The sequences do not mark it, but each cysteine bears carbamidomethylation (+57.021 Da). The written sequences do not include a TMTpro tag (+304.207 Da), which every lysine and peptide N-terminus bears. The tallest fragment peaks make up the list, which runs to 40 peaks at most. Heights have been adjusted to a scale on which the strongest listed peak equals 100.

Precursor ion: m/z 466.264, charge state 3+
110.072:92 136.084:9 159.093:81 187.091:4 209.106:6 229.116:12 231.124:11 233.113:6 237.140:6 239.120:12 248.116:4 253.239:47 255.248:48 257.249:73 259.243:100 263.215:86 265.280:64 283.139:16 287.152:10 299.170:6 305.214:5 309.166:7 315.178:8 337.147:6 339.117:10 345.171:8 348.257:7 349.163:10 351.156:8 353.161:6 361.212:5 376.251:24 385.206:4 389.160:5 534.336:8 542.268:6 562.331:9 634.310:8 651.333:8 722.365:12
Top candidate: not identified

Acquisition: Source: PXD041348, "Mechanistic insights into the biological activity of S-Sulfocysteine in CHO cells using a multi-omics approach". Material from Cricetulus griseus was analysed. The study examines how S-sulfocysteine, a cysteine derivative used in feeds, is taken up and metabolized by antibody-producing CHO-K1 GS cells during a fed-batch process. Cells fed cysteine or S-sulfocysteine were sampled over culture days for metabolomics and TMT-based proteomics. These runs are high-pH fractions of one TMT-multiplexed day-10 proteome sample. The sample: run type: fraction series; strain: CHO-K1 GS; material: cells; extract: tryptic peptides, high pH reversed-phase fraction; fraction: fraction 4. Digestion: trypsin. MS/MS acquired on timsTOF Pro.